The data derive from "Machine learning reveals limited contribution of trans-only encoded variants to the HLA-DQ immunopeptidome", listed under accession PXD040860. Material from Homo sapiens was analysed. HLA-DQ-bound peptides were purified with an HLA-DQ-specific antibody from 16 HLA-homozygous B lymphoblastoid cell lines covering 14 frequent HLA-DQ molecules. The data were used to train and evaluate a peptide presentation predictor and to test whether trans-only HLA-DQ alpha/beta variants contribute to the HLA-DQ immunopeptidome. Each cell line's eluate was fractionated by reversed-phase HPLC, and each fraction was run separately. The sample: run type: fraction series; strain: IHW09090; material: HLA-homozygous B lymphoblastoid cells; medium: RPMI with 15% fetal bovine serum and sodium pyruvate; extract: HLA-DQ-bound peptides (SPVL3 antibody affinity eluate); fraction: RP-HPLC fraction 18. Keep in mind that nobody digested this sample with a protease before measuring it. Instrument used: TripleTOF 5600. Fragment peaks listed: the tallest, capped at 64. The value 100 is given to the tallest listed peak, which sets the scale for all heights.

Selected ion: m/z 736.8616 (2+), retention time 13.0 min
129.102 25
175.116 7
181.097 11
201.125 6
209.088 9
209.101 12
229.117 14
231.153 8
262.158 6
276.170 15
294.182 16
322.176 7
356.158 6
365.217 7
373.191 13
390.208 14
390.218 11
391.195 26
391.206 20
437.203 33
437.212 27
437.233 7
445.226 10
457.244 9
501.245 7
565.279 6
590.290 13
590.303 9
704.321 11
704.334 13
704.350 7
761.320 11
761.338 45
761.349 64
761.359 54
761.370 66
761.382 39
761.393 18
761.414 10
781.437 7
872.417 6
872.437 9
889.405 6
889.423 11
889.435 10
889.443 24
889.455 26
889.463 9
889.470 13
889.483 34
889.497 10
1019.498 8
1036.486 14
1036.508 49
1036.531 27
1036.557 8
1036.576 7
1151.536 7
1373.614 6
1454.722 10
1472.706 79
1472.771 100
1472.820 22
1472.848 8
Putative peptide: [Gln->pyro-Glu]-QPLDFKGNAEQSR
ID confidence: almost certain, 99%
Modified residues: cyclisation to pyroglutamate on the N-terminus | Theoretical neutral mass: 1471.7056 Da | Mass error: +2.1 ppm | Organism: Bos taurus
Identified fragments:
* 175.116 = y1+
* 390.208 = y3+
* 590.290 = y5+
* 704.334 = y6+
* 761.349 = y7+
* 889.443 = y8+
* 445.226 = y8++
* 1036.508 = y9+
* 1151.536 = y10+
* 209.088 = b2+
* 322.176 = b3+
* 437.203 = b4+
* 501.245 = y4-H2O+
* 872.417 = y8-NH3+
* 1019.498 = y9-NH3+
* 181.097 = a2+
* 294.182 = a3+
* 1472.706 = precursor+
* 391.195 = int DFK